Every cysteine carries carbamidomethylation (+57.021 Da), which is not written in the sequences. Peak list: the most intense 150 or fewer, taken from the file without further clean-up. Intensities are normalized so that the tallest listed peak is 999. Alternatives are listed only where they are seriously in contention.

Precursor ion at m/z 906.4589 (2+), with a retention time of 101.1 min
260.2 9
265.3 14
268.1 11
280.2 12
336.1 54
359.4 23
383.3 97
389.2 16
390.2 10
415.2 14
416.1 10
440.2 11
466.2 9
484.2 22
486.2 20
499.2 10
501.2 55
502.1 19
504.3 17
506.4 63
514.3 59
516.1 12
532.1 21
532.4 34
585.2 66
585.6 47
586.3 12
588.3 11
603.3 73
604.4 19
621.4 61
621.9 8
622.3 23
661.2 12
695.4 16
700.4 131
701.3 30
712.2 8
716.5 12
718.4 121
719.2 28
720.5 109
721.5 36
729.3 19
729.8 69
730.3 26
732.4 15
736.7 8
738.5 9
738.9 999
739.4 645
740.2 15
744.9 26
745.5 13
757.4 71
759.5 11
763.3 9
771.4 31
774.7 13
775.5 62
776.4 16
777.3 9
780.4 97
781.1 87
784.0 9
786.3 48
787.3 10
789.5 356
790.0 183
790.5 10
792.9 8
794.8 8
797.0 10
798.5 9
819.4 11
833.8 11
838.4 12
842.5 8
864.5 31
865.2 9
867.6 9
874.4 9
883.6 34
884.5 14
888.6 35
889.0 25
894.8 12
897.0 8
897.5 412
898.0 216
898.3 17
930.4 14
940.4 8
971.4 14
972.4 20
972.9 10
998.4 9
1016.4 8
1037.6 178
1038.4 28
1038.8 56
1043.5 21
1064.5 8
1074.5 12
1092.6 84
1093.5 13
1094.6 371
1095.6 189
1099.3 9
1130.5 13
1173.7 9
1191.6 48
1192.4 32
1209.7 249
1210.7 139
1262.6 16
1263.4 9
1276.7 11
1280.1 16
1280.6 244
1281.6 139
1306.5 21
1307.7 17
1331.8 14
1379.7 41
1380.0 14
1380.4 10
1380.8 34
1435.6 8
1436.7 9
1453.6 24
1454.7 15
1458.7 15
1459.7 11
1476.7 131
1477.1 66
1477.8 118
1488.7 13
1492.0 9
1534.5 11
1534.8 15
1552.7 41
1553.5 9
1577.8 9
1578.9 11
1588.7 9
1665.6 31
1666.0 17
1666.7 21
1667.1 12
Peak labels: 359.4 y3 +VIK; 506.4 y4 +F; 621.4 y5 +D; 720.5 y6 +V; 883.6 y7 +Y; 1037.6 y9 +PG; 1094.6 y10 +G; 1209.7 y11 +D; 1280.6 y12 +A; 1379.7 y13 +V; 1476.7 y14 +P; 738.9 y14(2+); 789.5 y15(2+) +T; 336.1 b3 +AYT; 532.4 b5 +PV; 718.4 b7 +AD; 775.5 b8 +G; 1092.6 b11 +PGY; 1306.5 b13 +VD; 1453.6 b14 +F; 1552.7 b15 +V; 780.4 y15-H2O(2+); 514.3 b5-H2O; 585.2 b6-H2O; 700.4 b7-H2O; 757.4 b8-H2O; 897.5 p-H2O(2+); 719.2 b7 13C; 721.5 y6 13C; 776.4 b8 13C; 884.5 y7 13C; 1093.5 b11 13C; 1095.6 y10 13C; 1210.7 y11 13C; 1281.6 y12 13C; 1307.7 b13 13C; 1454.7 b14 13C
What it could be: {"AYTPVADGPGYVDFVIK": "99%"}
PTMs: none
Precursor error: -6.0 ppm
Cleavages seen: 13 of 16
Taxon: Prymnesium parvum
Measured neutral mass: 1810.903 Da

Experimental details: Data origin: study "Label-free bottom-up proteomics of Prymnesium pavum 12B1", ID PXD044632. The sample derives from Prymnesium parvum. Conditions of this sample: strain: 12B1; material: lyophilized cell pellet; extract: tryptic peptides (urea/SDS lysate). The peptides come from proteins digested with trypsin. Recorded with CID fragmentation (instrument: Orbitrap Fusion). MS2 resolution: low (0.5 m/z tolerance).